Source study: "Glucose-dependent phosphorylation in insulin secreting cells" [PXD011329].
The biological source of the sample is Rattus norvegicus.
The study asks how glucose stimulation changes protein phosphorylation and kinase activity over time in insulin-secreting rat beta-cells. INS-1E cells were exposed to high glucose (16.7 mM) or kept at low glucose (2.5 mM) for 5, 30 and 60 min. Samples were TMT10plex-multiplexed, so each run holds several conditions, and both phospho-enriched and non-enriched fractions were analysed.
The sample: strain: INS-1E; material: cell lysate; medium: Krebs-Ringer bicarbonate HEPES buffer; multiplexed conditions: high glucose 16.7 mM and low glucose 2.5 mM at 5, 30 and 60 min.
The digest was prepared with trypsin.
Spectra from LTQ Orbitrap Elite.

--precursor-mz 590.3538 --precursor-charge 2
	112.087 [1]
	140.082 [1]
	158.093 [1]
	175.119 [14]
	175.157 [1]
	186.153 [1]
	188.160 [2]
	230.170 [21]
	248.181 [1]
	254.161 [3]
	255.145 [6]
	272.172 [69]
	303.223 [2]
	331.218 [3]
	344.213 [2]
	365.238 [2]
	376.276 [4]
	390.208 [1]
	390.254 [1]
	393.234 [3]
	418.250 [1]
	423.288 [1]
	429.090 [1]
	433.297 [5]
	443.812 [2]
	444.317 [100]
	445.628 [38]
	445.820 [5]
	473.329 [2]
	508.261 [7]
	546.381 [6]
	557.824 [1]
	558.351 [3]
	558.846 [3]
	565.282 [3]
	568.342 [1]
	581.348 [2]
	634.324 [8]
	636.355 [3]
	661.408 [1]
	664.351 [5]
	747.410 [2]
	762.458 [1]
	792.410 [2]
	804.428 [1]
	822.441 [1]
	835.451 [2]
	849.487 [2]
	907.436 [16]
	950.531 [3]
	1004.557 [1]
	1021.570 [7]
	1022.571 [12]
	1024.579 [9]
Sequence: (+229.16)-TSTDIGK(+229.16) (highly likely)
Precursor mass error: +1.5 ppm; Share of listed intensity explained: 15%; Bonds covered: 6 of 6; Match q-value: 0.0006; Species: Rattus norvegicus
Identified fragments: {"y1": 376.276, "y2": 433.297, "y3": 546.381, "y4": 661.408, "y5": 762.458, "y6": 849.487, "b1": 331.218, "b2": 418.250, "b4": 634.324, "b5": 747.410, "b6": 804.428, "a1": 303.223, "a2": 390.254, "precursor-H2O(2+)": 581.348, "tag ion": 230.170}